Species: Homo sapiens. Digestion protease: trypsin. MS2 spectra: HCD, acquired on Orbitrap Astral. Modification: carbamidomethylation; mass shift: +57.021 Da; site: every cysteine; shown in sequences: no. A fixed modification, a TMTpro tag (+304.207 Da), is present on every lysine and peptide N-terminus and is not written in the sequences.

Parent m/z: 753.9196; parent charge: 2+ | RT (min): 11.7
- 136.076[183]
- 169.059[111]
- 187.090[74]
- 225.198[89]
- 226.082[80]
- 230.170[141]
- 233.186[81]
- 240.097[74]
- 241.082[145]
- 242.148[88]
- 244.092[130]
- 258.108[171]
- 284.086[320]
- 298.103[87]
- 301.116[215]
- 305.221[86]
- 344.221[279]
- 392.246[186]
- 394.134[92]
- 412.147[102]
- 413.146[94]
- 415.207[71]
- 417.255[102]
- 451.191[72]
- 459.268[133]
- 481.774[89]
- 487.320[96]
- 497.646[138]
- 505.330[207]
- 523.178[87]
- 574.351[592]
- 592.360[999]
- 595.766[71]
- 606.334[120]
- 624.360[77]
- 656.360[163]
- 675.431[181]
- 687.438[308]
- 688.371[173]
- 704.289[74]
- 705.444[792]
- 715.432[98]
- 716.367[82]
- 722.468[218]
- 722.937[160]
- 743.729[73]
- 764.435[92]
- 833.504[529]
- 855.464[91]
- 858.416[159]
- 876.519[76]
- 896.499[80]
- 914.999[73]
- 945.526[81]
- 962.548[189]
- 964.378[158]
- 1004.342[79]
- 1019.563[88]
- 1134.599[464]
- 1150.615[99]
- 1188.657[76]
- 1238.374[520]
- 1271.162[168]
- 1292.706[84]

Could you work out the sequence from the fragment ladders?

The 2+ precursor ion, m/z 753.9196, has neutral mass 1505.825 Da.

The b series is read from the N-terminus and starts from a proton (1.007):
b1 392.246: +391.239 = S with the terminal +304.21
b2 505.330: +113.084 = L/I
b3 592.360: +87.030 = S
b4 705.444: +113.084 = L/I
b5 833.504: +128.060 = Q
b6 962.548: +129.044 = E
b7 1019.563: +57.015 = G
b8 1134.599: +115.036 = D
Spacing between the final b ion and MH+ minus water: 354.22 = a gap (residues unknown)

These steps get as far as SLSLQEGD(354.22 Da), leaving the gaps open. Read L as L or I.

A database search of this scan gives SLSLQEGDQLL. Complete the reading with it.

- QLL: calculated 354.227, observed 354.22
The whole peptide comes to 1505.826 Da, against 1505.825 measured.

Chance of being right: 0.99
Peak annotations: 240.10 is int QE-H2O, 242.15 is int LQ, 244.09 is int DQ, 258.11 is int QE, 301.12 is int GDQ, 392.25 is b1, 487.32 is b2-H2O, 505.33 is b2, 574.35 is b3-H2O, 592.36 is b3, 687.44 is b4-H2O, 705.44 is b4, 833.50 is b5, 945.53 is b6-NH3, 962.55 is b6, 1019.56 is b7, 1134.60 is b8